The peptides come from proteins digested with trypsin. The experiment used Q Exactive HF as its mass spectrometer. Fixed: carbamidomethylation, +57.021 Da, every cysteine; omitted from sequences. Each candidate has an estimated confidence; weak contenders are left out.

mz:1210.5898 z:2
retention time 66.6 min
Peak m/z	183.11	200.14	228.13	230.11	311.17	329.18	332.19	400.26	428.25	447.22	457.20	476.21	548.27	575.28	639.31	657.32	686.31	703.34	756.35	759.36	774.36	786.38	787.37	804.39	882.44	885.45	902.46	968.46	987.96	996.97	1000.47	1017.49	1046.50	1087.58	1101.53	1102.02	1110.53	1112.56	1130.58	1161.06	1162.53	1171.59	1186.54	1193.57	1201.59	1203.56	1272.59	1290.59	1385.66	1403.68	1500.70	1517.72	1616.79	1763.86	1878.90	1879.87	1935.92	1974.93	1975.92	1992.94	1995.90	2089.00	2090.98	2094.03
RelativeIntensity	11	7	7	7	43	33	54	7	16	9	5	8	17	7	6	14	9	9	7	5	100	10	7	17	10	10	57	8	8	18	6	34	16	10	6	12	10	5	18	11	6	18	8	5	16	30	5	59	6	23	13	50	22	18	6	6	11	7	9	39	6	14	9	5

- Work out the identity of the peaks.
  183.11 -> b2-H2O, 200.14 -> y2-H2O, 228.13 -> internal QV, 230.11 -> internal TQ, 311.17 -> b3-H2O, 329.18 -> b3, 332.19 -> y4, 400.26 -> a4, 428.25 -> b4, 447.22 -> y5, 476.21 -> internal DFVN, 548.27 -> y6, 639.31 -> b7-H2O, 657.32 -> b7, 756.35 -> y8-H2O, 759.36 -> y14²⁺, 774.36 -> y8, 786.38 -> b8-H2O, 787.37 -> b8-NH3, 804.39 -> b8, 882.44 -> y16²⁺, 885.45 -> b9-H2O, 902.46 -> y9, 968.46 -> y18²⁺, 987.96 -> y19-H2O²⁺, 996.97 -> y19²⁺, 1000.47 -> b10-NH3, 1017.49 -> b10, 1046.50 -> y20²⁺, 1101.53 -> y21-H2O²⁺, 1102.02 -> b21²⁺, 1110.53 -> y21²⁺, 1130.58 -> b11, 1161.06 -> y22²⁺, 1186.54 -> y11-NH3, 1201.59 -> p-H2O²⁺, 1203.56 -> y11, 1272.59 -> y12-H2O, 1290.59 -> y12, 1403.68 -> b13, 1500.70 -> b14-H2O, 1517.72 -> y14, 1616.79 -> y15, 1763.86 -> y16, 1878.90 -> y17, 1935.92 -> y18, 1974.93 -> y19-H2O, 1975.92 -> y19-NH3, 1992.94 -> y19, 2089.00 -> b19

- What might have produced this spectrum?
  VTQVGGDFVNLSWDKPETDGGAK - very high

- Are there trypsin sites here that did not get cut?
  None were missed.

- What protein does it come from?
  non-specific serine/threonine protein kinase (A0A7M7T6N7), residues 8012 to 8034 (shared; other genes: 9).

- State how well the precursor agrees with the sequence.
  Referenced to the computed m/z of 1210.5901, the error is -0.2 ppm.

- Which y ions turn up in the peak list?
  y4, y5, y6, y8, y9, y11, y12, y14, y15, y16, y17, y18, y19, y20, y21 and y22.